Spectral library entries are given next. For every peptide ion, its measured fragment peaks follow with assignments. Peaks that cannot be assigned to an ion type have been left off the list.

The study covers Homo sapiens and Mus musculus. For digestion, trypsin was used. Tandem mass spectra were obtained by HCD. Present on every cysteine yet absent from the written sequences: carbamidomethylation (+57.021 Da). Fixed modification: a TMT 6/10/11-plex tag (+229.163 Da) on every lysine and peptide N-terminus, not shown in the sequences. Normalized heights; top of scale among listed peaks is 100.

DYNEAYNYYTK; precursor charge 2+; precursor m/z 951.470
136.075(13) (imm(Y))
230.170(100) (cleaved tag)
278.112(8) (internal-YN)
345.197(49) (b1)
376.276(47) (y1)
477.325(31) (y2)
480.266(11) (a2)
508.262(20) (b2)
594.312(9) (a3)
622.306(21) (b3)
640.389(23) (y3)
723.353(22) (a4)
751.349(45) (b4)
794.393(9) (a5)
803.451(16) (y4)
822.386(42) (b5)
917.495(14) (y5)
942.959(9) (precursor-NH3++)
957.454(9) (a6)
985.448(25) (b6)
1071.491(5) (a7)
1080.555(11) (y6)
1099.491(36) (b7)
1151.594(7) (y7)
1234.565(8) (a8)
1262.561(16) (b8)
1280.635(5) (y8)
Probability correct: 0.99